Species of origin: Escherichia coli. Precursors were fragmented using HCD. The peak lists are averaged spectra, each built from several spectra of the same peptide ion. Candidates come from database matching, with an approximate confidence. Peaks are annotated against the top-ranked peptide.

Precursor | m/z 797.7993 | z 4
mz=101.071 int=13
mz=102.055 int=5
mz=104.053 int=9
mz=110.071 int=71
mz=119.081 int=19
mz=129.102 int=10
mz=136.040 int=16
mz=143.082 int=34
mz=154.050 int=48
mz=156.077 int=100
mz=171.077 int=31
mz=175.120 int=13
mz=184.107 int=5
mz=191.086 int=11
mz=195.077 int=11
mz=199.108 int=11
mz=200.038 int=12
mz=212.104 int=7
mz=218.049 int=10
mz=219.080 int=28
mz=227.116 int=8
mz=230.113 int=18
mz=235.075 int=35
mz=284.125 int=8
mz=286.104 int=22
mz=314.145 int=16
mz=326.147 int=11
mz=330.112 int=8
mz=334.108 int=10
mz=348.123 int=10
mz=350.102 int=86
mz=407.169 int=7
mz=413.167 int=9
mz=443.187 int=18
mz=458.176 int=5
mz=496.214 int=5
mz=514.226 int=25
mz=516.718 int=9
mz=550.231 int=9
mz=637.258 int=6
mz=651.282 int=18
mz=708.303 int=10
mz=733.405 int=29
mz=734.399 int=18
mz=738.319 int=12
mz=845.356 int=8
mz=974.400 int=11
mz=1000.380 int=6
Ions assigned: 156.077 y1+ +H, 227.116 y2+ +A, 314.145 y3+ +S, 443.187 y4+ +E, 514.226 y5+ +A, 651.282 y6+ +H, 326.147 y6++, 738.319 y7+ +S, 1000.380 y9+ +DM(ox), 235.075 b2+ +SM(ox), 350.102 b3+ +D, 496.214 y5-H2O+, 171.077 b2-CH4SO+, 286.104 b3-CH4SO+, 212.104 internal TQ-H2O, 230.113 internal TQ, 284.125 internal PEG, 330.112 internal DMT-H2O, 348.123 internal DMT, 413.167 internal PEGE, 550.231 internal PEGEH, 637.258 internal PEGEHS, 101.071 Imm-Q, 102.055 Imm-E, 104.053 Imm-M, 110.071 Imm-H
Best candidate: SM(ox)DMTQPEGEHSAHEGMEGMDM(ox)SHAESAH (30%); alternatively SM(ox)DMTQPEGEHSAHEGMEGM(ox)DMSHAESAH (10%); alternatively SM(ox)DMTQPEGEHSAHEGM(ox)EGMDMSHAESAH (10%); alternatively SMDMTQPEGEHSAHEGM(ox)EGMDM(ox)SHAESAH (10%)
The fragments leave the site open.